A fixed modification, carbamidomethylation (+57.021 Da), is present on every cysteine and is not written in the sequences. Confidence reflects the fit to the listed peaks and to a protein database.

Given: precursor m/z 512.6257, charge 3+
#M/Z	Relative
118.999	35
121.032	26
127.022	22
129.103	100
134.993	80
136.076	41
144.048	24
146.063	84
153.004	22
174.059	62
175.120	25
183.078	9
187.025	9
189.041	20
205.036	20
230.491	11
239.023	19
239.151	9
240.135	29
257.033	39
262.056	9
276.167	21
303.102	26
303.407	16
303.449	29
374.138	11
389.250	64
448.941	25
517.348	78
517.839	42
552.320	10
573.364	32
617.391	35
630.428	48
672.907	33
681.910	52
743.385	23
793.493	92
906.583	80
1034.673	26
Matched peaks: y1 +R (175.120) | y2 +T (276.167) | y3 +I (389.250) | y4 +K (517.348) | y5 +I (630.428) | y6 +Y (793.493) | y7 +L (906.583) | y8 +K (1034.673) | y8++ (517.839) | y10++ +AQ (617.391) | y11++ +E (681.910) | b1 +(ac)-M (174.059) | b2 +E (303.102) | b3 +A (374.138) | b6 +QKL (743.385) | y9-NH3++ (573.364) | y11-H2O++ (672.907) | a1 (146.063) | Imm-Y (136.076)
Proposed sequence: (ac)-MEAQKLYIKITR (almost certain, 99%)
Molecular formula: C69H118N18O19S; Theoretical neutral mass: 1534.8541 Da; Backbone bonds with an ion: 11 of 11; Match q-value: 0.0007; Neutral mass: 1534.855 Da

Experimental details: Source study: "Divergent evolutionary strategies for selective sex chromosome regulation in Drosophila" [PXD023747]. The sample under study is from Drosophila virilis. FLAG pull-down; on-bead trypsin digestion, reduction, alkylation, desalting; Ultimate 3000 nanoLC, 15 cm ReproSil C18-AQ column, 50-min acetonitrile gradient; Q Exactive HF, data-dependent top-10 acquisition, label-free. Enzyme: trypsin. The spectra come from Q Exactive HF, and fragmentation was by HCD.